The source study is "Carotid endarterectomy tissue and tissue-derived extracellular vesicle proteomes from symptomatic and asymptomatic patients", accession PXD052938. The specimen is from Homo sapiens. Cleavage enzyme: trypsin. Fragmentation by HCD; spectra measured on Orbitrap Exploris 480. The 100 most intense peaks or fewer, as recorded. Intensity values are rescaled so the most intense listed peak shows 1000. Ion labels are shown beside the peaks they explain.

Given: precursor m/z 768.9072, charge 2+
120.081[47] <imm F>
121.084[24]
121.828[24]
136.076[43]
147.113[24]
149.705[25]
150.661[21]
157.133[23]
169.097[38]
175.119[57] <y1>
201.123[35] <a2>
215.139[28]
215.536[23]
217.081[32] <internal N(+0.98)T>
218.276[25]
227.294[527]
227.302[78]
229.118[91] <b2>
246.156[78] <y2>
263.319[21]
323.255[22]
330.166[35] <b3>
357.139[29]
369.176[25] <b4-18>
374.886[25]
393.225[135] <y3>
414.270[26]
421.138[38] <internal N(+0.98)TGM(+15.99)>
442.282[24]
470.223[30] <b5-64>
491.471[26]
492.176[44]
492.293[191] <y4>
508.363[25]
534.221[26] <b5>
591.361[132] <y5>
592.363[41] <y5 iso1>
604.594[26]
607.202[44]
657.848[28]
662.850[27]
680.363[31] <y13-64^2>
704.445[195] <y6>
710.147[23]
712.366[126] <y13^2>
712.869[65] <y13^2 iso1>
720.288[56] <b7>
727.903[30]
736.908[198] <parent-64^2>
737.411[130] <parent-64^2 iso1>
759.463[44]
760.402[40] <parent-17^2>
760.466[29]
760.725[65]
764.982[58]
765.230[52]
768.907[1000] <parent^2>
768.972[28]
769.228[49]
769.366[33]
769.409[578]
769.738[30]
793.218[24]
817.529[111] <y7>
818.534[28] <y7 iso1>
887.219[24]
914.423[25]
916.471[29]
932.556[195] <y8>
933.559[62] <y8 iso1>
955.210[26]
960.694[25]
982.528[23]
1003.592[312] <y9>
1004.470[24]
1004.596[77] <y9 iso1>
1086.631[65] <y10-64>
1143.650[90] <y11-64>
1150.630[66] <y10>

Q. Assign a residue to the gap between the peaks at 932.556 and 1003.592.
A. Measured gap 71.036 versus residue mass 71.037: a match to alanine (A).

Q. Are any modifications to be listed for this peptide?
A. Yes. Reportable: deamidation on N2 and oxidation on M5.

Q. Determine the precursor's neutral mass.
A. Take the m/z, subtract 1.00728, multiply what remains by 2, and you get 1535.800 Da.

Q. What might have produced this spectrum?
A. IN(+0.98)TGM(+15.99)ADILVVFAR [99%]

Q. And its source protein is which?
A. Macrophage metalloelastase (MMP12, P39900), residues 152 to 165.

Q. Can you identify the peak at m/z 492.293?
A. For m/z 492.293, the assignment is y4: the last 4 residues (VFAR), charge 1+.

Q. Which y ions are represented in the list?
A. y1, y2, y3, y4, y5, y6, y7, y8, y9, y10 and y13.

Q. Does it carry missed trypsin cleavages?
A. No missed sites.